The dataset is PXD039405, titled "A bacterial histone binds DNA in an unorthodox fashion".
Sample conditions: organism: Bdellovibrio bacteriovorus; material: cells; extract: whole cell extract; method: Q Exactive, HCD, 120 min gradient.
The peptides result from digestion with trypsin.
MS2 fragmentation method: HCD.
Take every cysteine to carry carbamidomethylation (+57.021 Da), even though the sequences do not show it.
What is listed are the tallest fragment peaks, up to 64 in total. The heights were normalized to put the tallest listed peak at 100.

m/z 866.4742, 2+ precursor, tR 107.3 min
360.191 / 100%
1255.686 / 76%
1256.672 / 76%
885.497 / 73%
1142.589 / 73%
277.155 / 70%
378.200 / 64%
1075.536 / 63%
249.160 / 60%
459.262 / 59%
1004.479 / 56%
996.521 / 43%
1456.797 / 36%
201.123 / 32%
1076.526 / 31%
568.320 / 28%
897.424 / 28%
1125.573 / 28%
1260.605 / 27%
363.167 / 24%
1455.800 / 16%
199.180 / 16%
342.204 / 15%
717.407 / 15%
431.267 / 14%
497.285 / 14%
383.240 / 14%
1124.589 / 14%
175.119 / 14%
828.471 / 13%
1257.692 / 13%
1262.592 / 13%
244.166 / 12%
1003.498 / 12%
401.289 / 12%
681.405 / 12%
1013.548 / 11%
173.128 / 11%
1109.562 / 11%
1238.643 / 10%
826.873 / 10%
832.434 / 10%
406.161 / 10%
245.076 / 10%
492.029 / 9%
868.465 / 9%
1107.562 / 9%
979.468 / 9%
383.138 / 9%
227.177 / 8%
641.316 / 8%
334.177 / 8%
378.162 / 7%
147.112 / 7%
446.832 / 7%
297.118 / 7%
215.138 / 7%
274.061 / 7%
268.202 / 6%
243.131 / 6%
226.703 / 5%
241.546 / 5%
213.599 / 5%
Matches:
- YLTVIEQGFLANHVK	0.99
PTMs: none
Chemical formula: C81H126N20O22
Precursor error: -1.0 ppm
Matched intensity: 58%
Backbone bonds with an ion: 12 of 14
Precursor neutral mass: 1730.934 Da
Marked peaks: b3-H2O 360.191 | y11 1255.686 | y8 885.497 | y10 1142.589 | b2 277.155 | b3 378.200 | a2 249.160 | b4-H2O 459.262 | y9-NH3 996.521 | int TV 201.123 | y5 568.320 | y10-NH3 1125.573 | y13 1455.800 | int VIE 342.204 | y4 497.285 | y3 383.240 | y10-H2O 1124.589 | y7 828.471 | y6 681.405 | y9 1013.548 | int TV-CO 173.128 | y11-NH3 1238.643 | y8-NH3 868.465 | y1 147.112 | int LT 215.138